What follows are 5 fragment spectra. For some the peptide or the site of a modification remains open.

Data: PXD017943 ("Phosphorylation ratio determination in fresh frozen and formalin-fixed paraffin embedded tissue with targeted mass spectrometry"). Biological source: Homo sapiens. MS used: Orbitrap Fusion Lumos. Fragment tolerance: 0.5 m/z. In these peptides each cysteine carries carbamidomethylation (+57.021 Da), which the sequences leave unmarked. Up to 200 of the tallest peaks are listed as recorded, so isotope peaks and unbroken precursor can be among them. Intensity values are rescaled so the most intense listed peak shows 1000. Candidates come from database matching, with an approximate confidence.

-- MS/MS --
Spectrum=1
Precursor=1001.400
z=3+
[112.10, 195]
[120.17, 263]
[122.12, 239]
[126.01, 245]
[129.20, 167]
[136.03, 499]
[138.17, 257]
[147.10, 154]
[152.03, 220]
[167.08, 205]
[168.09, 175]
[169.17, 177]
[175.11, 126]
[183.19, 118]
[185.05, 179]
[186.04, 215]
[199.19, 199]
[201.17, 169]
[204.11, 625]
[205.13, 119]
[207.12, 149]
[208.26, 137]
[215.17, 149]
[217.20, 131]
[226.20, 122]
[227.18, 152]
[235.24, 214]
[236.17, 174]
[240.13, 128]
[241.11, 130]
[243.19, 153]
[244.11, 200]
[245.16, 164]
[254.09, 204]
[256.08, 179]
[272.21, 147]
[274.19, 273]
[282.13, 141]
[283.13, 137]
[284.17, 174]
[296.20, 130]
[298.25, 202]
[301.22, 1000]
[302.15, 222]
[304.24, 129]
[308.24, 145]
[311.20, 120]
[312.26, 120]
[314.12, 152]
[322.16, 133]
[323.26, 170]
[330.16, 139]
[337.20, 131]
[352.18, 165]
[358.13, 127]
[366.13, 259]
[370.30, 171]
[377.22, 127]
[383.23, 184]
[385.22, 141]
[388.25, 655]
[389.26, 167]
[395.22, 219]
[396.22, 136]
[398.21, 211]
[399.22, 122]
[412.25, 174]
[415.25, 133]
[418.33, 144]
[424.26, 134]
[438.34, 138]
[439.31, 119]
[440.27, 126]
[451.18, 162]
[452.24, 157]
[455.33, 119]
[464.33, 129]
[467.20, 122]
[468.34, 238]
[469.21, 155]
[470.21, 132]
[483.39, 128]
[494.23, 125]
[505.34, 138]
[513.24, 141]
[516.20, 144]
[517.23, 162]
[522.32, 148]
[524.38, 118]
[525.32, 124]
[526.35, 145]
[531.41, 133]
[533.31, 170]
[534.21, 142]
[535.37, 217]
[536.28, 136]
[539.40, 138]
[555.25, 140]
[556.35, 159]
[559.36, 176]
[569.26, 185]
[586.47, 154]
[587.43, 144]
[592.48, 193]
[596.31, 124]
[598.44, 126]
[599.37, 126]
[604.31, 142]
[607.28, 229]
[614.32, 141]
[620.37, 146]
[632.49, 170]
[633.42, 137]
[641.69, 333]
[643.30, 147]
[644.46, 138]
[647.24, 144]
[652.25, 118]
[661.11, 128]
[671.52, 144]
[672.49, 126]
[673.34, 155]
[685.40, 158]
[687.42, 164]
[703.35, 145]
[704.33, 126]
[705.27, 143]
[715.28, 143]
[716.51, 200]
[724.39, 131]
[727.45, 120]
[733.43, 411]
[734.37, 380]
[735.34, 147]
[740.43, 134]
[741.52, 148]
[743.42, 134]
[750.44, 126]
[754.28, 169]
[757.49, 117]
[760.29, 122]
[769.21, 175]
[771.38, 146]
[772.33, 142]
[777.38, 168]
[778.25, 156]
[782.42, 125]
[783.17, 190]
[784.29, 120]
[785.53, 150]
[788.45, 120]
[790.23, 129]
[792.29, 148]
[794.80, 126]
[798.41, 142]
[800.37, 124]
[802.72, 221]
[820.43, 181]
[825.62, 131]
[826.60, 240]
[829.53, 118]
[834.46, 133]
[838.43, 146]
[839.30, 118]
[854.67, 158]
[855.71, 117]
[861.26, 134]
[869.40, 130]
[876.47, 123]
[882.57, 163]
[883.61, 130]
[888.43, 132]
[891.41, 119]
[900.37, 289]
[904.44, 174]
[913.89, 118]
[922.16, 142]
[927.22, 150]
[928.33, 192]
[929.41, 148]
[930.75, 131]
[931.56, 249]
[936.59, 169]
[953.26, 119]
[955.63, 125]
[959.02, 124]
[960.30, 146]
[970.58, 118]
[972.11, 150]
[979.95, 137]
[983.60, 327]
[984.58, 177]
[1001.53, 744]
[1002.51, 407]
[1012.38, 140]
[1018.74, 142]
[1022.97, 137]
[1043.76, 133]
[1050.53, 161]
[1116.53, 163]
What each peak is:
m/z 120.17: immonium F
m/z 136.03: immonium Y
m/z 147.10: y1
m/z 204.11: y2
m/z 207.12: a2
m/z 235.24: b2
m/z 301.22: y3
m/z 322.16: b3
m/z 388.25: y4
m/z 389.26: y4 13C
m/z 535.37: y5
m/z 614.32: b5-H2O
m/z 703.35: b6
m/z 733.43: y7
m/z 900.37: y8
m/z 979.95: y18++
m/z 1116.53: y10
Proposed peptides:
1. AYSYFASS[+79.9663]SPPLSPSS[+79.9663]PSES[+79.9663]PTFSPGK | leaning
2. AYSYFASS[+79.9663]SPPLSPSS[+79.9663]PS[+79.9663]ESPTFSPGK | doubtful
Measured neutral mass: 3001.178 Da

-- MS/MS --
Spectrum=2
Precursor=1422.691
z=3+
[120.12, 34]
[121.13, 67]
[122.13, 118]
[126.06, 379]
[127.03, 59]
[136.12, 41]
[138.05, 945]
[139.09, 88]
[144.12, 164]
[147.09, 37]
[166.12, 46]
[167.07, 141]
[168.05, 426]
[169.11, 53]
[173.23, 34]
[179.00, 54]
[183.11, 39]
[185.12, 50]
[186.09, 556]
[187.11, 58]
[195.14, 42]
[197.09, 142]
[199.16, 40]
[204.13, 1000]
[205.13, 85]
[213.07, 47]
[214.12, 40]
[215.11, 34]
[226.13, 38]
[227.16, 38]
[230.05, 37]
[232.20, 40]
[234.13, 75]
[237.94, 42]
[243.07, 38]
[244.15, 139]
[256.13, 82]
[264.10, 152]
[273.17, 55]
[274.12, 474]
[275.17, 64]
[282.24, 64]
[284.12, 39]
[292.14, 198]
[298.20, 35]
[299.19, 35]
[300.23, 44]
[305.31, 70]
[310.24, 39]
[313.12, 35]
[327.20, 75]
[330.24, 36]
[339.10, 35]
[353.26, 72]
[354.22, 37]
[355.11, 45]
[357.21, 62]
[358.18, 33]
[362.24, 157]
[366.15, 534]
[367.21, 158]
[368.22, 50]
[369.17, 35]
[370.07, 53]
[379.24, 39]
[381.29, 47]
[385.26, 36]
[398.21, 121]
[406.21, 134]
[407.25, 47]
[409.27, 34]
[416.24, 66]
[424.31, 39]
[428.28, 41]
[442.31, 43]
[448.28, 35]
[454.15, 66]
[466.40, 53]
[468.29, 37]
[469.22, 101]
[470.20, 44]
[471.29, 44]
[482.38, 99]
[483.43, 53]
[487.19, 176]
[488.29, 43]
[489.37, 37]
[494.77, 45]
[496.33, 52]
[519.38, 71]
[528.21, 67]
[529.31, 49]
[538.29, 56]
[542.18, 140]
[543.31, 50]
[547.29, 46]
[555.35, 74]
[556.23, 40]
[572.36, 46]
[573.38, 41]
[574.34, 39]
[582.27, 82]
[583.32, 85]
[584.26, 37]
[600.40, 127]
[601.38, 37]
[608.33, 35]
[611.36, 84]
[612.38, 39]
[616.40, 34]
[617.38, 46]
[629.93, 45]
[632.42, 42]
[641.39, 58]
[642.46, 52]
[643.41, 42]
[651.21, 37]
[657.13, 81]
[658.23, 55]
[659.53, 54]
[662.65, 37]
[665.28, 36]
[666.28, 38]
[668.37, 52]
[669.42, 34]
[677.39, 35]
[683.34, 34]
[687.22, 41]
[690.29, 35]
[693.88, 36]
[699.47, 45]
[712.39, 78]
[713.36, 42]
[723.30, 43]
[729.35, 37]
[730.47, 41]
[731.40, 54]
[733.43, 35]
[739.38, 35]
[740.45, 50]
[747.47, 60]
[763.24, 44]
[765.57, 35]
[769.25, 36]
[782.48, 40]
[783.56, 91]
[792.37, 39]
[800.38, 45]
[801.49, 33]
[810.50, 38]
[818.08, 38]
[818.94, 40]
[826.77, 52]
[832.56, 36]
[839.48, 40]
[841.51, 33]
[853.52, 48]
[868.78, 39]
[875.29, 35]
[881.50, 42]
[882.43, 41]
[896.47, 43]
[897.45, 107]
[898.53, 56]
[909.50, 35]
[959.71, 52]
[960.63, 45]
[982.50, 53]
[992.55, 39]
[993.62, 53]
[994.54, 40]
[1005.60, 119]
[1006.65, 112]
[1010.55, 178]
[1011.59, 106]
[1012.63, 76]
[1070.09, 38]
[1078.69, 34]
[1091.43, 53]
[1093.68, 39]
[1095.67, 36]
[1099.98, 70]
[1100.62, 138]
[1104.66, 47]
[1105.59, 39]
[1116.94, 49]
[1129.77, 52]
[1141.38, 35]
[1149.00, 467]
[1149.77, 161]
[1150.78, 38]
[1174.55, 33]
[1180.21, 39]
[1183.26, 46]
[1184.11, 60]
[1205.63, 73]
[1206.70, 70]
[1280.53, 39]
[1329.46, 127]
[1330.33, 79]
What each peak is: -
Proposed peptides: unknown
Measured neutral mass: 4265.051 Da

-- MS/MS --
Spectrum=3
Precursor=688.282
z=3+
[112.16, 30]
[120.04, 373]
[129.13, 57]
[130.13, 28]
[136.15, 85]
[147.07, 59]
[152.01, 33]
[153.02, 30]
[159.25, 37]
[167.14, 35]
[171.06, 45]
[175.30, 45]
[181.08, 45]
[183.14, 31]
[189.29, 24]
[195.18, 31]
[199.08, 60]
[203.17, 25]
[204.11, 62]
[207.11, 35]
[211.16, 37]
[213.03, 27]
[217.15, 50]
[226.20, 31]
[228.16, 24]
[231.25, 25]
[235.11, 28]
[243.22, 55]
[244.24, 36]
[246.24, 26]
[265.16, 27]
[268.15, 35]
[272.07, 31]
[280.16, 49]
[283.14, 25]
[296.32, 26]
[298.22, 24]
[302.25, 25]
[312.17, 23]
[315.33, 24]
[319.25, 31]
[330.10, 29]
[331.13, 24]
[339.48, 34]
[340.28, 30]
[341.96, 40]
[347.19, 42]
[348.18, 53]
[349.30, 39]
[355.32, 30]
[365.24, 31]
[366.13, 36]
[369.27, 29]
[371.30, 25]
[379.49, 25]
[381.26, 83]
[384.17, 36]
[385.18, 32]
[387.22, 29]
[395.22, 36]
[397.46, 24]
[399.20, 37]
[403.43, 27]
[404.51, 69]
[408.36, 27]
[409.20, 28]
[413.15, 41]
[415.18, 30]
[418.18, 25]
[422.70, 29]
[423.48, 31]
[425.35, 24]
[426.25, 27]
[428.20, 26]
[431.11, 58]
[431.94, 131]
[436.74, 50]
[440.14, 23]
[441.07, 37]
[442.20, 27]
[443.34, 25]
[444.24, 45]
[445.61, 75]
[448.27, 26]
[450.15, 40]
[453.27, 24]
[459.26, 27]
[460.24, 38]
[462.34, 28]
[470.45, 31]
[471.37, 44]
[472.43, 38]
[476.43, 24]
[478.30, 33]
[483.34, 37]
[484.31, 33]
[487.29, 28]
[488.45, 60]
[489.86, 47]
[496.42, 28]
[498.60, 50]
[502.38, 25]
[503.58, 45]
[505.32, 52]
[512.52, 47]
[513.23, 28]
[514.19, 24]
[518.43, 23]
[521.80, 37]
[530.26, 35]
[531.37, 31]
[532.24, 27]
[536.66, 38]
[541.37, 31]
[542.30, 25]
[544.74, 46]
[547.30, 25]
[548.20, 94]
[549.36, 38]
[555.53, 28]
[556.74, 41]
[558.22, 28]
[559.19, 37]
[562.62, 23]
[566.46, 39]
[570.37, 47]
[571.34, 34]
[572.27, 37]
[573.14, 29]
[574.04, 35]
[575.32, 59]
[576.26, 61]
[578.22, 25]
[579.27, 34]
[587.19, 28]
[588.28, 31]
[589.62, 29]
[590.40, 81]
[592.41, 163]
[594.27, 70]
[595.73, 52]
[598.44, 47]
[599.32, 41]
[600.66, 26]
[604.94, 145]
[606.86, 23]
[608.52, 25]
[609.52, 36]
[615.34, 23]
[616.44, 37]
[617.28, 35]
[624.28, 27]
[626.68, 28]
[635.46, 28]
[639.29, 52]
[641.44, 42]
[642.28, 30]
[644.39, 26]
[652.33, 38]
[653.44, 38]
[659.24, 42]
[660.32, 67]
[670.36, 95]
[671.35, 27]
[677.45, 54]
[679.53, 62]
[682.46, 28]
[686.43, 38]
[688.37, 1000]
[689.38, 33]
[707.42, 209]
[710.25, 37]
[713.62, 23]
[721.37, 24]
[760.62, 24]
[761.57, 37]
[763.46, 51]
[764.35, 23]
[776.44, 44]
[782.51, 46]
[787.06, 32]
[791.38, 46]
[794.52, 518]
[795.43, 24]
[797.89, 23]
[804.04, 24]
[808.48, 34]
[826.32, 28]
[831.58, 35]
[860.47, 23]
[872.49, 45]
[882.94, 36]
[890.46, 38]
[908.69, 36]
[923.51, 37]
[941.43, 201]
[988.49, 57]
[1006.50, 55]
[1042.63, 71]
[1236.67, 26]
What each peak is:
m/z 120.04: immonium F
m/z 129.13: y1-H2O
m/z 136.15: immonium Y
m/z 147.07: y1
m/z 199.08: b2-H2O
m/z 217.15: b2
m/z 246.24: y2
m/z 384.17: b3
m/z 404.51: y4
m/z 471.37: y9++
m/z 505.32: y5
m/z 570.37: y11++
m/z 575.32: y6-NH3
m/z 576.26: b5-H2O
m/z 592.41: y6
m/z 594.27: b5
m/z 604.94: y12-H3PO4++
m/z 659.24: b6-H3PO4
m/z 707.42: y7
m/z 776.44: y8-H2O
m/z 794.52: y8
m/z 795.43: y8 13C
m/z 826.32: b7-H3PO4
m/z 941.43: y9
m/z 1042.63: y10
Proposed peptides:
1. ESS[+79.9663]PLYS[+79.9663]PTFSDSTSAVK | fairly confident
2. ES[+79.9663]SPLYS[+79.9663]PTFSDSTSAVK | doubtful
Monoisotopic mass: 2061.8221 Da
Measured neutral mass: 2061.824 Da
Stretches of unproven order: E1-S2, P4-L5, Y6-S7, S15-A16

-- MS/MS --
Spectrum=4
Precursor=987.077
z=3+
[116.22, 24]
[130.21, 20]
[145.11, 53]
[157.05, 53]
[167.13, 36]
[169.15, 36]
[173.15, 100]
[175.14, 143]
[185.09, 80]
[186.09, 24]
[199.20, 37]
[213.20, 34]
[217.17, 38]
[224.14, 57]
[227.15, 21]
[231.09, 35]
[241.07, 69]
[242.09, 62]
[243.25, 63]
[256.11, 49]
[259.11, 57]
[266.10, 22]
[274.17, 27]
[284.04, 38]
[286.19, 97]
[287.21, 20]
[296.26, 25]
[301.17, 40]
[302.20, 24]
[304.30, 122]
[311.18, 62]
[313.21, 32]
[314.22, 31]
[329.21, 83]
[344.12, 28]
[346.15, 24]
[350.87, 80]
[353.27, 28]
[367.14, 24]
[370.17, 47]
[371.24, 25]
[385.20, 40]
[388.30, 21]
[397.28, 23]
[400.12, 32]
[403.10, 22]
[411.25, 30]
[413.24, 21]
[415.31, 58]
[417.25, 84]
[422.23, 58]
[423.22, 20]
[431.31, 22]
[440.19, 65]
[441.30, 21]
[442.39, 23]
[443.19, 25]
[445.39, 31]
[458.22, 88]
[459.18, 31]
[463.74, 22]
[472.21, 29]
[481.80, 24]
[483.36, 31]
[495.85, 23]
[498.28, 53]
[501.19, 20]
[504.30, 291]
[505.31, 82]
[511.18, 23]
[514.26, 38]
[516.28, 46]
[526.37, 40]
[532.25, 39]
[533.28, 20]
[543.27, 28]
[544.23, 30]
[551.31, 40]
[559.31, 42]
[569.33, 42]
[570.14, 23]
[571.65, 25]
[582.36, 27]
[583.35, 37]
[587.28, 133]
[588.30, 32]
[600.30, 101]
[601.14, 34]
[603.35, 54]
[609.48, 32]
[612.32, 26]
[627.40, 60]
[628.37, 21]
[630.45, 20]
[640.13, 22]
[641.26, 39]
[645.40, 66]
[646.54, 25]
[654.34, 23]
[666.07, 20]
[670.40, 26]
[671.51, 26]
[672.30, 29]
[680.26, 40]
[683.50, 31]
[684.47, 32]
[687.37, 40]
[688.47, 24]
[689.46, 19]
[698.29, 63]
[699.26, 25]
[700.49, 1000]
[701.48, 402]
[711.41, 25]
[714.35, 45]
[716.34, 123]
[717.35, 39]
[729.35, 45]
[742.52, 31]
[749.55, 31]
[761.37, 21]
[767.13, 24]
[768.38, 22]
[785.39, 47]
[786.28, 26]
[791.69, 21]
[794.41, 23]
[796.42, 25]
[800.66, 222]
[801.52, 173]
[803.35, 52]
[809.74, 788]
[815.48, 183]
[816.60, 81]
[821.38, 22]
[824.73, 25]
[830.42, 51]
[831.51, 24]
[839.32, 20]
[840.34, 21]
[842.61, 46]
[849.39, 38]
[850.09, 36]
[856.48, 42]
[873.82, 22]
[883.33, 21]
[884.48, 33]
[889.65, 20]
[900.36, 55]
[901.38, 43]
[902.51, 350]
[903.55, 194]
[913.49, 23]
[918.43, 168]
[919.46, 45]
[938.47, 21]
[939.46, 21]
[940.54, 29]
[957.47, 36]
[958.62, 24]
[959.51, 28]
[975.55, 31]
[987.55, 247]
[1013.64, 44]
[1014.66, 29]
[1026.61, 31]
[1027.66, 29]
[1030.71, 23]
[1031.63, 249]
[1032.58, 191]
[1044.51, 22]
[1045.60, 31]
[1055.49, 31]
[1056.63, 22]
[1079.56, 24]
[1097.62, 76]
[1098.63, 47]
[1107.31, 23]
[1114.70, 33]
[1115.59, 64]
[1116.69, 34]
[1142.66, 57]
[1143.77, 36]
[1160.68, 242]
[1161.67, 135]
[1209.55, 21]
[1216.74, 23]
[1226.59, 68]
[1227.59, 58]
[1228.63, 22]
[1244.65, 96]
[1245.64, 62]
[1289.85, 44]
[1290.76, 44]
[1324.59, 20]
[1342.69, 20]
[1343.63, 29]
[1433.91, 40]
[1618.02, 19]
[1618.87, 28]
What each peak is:
m/z 145.11: a2
m/z 173.15: b2
m/z 175.14: y1
m/z 286.19: b3
m/z 304.30: y2
m/z 397.28: b4-H2O
m/z 415.31: b4
m/z 417.25: y3
m/z 504.30: y4
m/z 505.31: y4 13C
m/z 603.35: y5
m/z 645.40: b6
m/z 646.54: b6 13C
m/z 700.49: y6
m/z 701.48: y6 13C
m/z 714.35: b7-H3PO4
m/z 800.66: y15-H2O++
m/z 809.74: y15++
m/z 815.48: y7
m/z 816.60: y7 13C
m/z 902.51: y8
m/z 903.55: y8 13C
m/z 957.47: b9-H3PO4
m/z 958.62: b9-H3PO4 13C
m/z 1031.63: y9
m/z 1032.58: y9 13C
m/z 1044.51: b10-H3PO4
m/z 1055.49: b9
m/z 1056.63: b9 13C
m/z 1160.68: y10
m/z 1161.67: y10 13C
m/z 1244.65: b12-H3PO4
m/z 1245.64: b12-H3PO4 13C
m/z 1324.59: b12-H2O
Proposed peptides:
1. TALETES[+79.9663]QDSAEPSGSEEESDPVSLER | tentative
2. TALETESQDSAEPS[+79.9663]GSEEESDPVSLER | doubtful
3. TALETESQDS[+79.9663]AEPSGSEEESDPVSLER | doubtful
4. TALETESQDSAEPSGS[+79.9663]EEESDPVSLER | doubtful
Measured neutral mass: 2958.209 Da

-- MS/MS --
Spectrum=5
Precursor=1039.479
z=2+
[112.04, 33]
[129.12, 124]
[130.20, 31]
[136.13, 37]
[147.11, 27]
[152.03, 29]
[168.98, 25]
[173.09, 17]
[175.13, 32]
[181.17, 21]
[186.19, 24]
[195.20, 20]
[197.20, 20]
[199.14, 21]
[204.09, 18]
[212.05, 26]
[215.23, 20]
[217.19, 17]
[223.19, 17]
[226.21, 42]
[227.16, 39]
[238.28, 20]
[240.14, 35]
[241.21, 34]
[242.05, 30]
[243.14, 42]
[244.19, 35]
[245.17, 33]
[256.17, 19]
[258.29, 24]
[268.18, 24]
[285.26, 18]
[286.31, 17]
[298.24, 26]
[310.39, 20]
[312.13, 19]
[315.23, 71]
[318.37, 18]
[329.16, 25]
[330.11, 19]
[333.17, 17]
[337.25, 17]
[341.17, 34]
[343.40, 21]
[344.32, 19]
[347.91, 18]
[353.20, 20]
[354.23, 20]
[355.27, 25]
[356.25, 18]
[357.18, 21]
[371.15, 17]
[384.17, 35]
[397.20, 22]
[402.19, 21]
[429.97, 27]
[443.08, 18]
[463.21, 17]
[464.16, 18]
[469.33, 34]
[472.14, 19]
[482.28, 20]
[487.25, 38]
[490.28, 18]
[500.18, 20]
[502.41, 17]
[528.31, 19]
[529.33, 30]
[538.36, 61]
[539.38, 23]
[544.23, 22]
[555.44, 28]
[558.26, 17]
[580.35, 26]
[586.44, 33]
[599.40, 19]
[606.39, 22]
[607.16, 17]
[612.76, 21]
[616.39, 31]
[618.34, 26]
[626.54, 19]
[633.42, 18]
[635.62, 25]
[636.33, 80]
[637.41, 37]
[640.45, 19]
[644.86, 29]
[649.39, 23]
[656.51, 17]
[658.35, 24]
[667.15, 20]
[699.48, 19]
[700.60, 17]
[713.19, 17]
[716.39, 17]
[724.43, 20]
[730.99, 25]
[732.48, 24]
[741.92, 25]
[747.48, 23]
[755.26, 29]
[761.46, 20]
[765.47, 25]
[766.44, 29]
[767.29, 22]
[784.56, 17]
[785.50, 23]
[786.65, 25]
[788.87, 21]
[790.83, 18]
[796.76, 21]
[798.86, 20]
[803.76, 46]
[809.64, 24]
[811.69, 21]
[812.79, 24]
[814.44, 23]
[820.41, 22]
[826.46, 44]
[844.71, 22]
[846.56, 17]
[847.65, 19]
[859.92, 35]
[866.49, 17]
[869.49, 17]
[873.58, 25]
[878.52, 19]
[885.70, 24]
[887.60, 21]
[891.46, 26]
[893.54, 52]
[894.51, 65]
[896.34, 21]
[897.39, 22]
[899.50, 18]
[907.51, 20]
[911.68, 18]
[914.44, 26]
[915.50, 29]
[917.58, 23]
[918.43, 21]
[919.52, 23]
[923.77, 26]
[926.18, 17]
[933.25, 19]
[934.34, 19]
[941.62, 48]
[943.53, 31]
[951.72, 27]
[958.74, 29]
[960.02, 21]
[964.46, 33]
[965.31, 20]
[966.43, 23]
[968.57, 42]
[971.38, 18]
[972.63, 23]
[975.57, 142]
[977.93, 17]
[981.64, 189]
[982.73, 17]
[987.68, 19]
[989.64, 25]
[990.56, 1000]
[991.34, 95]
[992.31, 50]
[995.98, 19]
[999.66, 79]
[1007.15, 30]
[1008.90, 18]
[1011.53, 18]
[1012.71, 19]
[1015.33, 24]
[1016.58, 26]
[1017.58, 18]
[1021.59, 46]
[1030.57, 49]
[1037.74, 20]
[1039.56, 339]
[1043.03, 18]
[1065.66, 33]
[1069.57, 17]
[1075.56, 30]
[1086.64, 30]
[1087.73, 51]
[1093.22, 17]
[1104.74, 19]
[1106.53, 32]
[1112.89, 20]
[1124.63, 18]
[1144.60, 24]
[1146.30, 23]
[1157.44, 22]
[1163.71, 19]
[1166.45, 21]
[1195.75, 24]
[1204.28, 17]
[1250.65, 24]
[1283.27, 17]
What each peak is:
m/z 136.13: immonium Y
m/z 175.13: y1
m/z 226.21: b2-H2O
m/z 487.25: b5-H3PO4
m/z 529.33: y5
m/z 586.44: b6-H3PO4
m/z 616.39: y6
m/z 667.15: b6-NH3
m/z 826.46: y8
m/z 897.39: b9-H2O
m/z 915.50: b9
m/z 989.64: y9
m/z 990.56: precursor-H3PO4++
m/z 1250.65: y12
Proposed peptides:
1. SRSSS[+79.9663]VGSSSSYPISPAVSR | doubtful
2. SRS[+79.9663]SSVGSSSSYPISPAVSR | doubtful
3. SRSS[+79.9663]SVGSSSSYPISPAVSR | doubtful
4. SRSSSVGS[+79.9663]SSSYPISPAVSR | doubtful
Measured neutral mass: 2076.943 Da